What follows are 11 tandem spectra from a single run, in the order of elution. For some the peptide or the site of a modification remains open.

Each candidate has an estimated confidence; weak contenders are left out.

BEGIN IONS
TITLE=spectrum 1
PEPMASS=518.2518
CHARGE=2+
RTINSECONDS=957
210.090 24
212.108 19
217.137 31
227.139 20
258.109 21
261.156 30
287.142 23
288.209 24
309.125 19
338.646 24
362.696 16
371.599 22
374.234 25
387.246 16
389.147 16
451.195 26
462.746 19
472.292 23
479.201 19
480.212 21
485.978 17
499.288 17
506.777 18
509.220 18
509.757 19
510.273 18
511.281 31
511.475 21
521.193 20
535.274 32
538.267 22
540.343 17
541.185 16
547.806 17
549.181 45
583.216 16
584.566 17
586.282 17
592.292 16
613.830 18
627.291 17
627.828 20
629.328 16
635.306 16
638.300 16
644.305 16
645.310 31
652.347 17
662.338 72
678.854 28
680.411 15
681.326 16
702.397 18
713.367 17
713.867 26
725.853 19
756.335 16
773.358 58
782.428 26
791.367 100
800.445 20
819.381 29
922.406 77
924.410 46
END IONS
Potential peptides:
- IMEQC[Carbamidomethyl]INK (medium)
Ions assigned:
y2 +NK	261.156
y3 +I	374.234
y5 +QC[Carbamidomethyl]	662.338
y6 +E	791.367
y7 +M	922.406
y5-NH3	645.310
y6-H2O	773.358
a2	217.137
int MEQ	389.147

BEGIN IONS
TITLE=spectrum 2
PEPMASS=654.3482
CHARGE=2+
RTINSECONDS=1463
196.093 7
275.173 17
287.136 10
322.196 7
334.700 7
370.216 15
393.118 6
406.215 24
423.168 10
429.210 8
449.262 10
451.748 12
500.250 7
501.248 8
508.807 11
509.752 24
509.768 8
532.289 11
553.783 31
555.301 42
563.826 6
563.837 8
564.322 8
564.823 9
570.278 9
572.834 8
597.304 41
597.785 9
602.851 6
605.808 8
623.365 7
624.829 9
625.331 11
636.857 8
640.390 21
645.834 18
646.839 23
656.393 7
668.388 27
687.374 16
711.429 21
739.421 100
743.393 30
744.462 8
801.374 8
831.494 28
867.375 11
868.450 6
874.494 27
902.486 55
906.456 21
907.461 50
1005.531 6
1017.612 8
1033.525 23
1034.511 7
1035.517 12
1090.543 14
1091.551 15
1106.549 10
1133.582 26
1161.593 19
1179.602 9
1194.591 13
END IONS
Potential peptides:
- RANVNLAYMGAK (fairly high)
Explained intensity: 44%; Backbone bonds with an ion: 7 of 11
Ions assigned:
y3 +GAK	275.173
y4 +M	406.215
b5	555.301
b6 +L	668.388
b6^2	334.700
b7 +A	739.421
b7^2	370.216
b8 +Y	902.486
b8^2	451.748
b9 +M	1033.525
b10 +G	1090.543
b11 +A	1161.593
a6	640.390
a7	711.429
a8	874.494
a9	1005.531
p-NH3^2	645.834
b10 13C	1091.551

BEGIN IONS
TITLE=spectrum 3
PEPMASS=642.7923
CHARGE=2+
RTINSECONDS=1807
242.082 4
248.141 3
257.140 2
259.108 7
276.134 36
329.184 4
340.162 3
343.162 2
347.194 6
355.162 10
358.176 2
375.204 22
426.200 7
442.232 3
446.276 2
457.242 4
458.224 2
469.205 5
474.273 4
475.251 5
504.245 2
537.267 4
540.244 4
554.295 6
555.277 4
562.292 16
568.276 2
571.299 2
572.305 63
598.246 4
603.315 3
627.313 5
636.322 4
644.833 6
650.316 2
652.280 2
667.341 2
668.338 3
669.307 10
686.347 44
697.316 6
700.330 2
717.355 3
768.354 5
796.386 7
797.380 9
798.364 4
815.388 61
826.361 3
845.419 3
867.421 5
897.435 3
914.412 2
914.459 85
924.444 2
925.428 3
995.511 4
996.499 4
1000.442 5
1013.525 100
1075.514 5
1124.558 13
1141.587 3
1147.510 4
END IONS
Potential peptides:
- HFEYEVSSMR (very low)
Ions assigned:
y8	1000.442
y9 +F	1147.510
a2	257.140

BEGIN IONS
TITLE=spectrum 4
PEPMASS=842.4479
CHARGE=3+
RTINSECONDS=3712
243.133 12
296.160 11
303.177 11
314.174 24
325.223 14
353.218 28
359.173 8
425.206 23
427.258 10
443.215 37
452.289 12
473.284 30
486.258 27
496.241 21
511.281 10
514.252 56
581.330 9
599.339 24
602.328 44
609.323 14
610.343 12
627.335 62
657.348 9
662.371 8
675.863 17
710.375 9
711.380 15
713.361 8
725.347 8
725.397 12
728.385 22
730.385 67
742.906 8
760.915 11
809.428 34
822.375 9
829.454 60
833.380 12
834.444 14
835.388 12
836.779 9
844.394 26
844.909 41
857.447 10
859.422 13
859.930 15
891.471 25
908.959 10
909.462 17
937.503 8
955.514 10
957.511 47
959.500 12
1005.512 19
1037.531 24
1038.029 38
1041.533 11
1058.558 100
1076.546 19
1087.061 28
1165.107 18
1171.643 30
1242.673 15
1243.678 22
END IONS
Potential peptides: no reliable match
A peptide near this m/z would explain some peaks: EALEAITQVQEGLQR, 2+, precursor 842.95. Ions: y2 303.177, b4 443.215, y4 473.284, b5 514.252, y5 602.328, b6 627.335, b7 728.385, y6 730.385, y7 829.454, b9 955.514, y8 957.511, y9 1058.558, y10 1171.643, y11 1242.673

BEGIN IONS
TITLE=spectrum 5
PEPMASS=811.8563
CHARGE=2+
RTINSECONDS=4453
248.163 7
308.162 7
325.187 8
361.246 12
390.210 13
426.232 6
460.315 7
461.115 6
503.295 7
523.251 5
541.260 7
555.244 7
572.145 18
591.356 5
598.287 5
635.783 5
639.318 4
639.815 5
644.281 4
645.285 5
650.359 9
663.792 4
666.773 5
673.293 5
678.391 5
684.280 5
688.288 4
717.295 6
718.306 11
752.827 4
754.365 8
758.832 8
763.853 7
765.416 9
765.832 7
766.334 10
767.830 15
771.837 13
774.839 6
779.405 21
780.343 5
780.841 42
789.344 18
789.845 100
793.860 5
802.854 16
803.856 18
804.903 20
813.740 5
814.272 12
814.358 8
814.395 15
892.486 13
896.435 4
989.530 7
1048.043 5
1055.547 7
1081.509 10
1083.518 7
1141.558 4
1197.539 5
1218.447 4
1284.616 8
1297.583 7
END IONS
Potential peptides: none found
A peptide near this m/z would explain some peaks: NPITDPTMMTEMLK, 2+, precursor 811.39. Ions: b3 325.187, b4 426.232, b5 541.260, y9 1081.509, y11 1297.583

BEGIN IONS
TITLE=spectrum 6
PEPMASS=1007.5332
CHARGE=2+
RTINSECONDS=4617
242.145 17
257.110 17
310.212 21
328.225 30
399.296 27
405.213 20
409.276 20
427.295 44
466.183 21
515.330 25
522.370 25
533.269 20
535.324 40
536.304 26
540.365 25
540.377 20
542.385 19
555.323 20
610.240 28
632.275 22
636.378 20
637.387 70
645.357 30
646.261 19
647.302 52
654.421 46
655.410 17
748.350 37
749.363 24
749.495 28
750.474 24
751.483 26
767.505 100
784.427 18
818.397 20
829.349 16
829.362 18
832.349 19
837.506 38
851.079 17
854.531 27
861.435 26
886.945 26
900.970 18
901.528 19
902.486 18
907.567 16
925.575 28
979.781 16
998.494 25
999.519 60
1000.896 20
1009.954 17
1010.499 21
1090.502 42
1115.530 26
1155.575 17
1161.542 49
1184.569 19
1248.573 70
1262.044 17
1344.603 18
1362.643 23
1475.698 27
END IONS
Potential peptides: unknown

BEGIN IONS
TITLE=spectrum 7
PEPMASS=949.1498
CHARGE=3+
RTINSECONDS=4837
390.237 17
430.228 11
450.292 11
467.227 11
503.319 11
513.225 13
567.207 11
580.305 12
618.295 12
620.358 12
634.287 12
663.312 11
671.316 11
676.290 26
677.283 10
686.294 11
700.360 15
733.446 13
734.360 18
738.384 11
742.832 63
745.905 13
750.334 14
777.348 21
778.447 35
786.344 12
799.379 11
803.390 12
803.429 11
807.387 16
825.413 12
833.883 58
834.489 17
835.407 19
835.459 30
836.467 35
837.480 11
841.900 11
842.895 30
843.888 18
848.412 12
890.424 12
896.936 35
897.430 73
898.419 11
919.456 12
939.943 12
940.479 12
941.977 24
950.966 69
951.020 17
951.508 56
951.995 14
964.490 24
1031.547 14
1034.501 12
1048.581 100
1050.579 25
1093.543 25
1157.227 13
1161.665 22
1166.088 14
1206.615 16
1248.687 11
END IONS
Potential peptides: no confident match

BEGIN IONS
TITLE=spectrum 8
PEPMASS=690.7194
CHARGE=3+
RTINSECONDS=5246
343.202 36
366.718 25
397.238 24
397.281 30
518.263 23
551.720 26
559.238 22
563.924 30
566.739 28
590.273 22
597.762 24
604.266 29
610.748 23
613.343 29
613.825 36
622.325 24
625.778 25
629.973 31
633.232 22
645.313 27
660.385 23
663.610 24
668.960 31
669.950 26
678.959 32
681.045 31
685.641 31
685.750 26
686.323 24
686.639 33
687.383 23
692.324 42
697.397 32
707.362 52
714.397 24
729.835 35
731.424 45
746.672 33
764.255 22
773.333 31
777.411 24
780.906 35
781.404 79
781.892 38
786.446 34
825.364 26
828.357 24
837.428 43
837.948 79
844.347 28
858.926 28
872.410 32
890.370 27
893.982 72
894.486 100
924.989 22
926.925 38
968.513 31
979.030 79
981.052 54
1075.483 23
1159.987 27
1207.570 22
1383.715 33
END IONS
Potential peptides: no reliable match

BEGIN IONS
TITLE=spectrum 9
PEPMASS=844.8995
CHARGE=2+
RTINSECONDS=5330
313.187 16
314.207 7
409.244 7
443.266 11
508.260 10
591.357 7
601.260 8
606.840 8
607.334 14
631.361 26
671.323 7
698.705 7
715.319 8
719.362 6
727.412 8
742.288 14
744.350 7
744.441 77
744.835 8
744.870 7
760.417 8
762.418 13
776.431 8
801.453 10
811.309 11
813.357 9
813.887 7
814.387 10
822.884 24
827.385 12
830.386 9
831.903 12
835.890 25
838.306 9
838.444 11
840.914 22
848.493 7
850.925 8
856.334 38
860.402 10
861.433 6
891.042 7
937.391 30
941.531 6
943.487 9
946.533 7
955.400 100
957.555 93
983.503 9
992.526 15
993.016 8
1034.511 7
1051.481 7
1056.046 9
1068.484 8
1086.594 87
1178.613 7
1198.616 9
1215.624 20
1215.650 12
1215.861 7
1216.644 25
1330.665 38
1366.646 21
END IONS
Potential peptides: unidentified

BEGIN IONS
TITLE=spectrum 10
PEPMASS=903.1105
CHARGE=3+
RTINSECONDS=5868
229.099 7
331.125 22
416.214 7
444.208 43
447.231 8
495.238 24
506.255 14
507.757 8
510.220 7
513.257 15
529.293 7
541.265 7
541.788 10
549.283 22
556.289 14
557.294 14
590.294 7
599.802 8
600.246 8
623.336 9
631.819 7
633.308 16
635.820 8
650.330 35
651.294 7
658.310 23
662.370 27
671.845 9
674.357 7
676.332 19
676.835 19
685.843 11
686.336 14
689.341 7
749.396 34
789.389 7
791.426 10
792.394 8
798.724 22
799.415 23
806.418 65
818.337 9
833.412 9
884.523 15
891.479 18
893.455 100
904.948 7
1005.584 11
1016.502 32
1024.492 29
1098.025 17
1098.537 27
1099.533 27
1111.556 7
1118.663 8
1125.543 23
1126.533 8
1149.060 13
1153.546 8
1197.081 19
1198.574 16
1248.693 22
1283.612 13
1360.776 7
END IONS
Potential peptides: none found

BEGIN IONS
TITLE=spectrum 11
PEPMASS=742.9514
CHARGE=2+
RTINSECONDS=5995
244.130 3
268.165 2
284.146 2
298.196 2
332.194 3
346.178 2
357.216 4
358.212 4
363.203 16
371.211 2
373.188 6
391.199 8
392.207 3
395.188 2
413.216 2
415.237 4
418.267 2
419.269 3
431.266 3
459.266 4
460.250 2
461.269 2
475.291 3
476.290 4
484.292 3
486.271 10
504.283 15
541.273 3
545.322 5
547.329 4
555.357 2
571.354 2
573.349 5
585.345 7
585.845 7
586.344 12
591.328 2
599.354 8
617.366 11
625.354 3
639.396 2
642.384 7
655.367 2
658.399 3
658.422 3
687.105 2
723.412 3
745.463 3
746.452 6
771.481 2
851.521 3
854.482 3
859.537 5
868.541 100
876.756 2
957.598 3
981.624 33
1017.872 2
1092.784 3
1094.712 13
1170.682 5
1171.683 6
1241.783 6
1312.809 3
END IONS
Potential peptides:
- TAAFLIPLLAWIR (high)
Explained intensity: 62%; Backbone bonds with an ion: 8 of 12
Ions assigned:
y4	545.322
y5 +L	658.399
y6 +L	771.481
y7 +P	868.541
y8 +I	981.624
y9 +L	1094.712
y10 +F	1241.783
y11 +A	1312.809
b3 +TAA	244.130
b4 +F	391.199
b5 +L	504.283
b6 +I	617.366
y7-NH3	851.521
b4-H2O	373.188
b5-H2O	486.271
b6-H2O	599.354
a4	363.203
a5	476.290
int LAW	371.211
int LLAW	484.292

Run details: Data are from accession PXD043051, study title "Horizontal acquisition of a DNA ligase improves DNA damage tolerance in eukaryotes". Organism of origin: Adineta vaga. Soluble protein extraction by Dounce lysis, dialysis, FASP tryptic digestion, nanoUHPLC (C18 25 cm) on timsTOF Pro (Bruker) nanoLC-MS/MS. Sample details: material: whole animal soluble protein extract. enzyme=trypsin. Measurements were performed with timsTOF Pro as the instrument.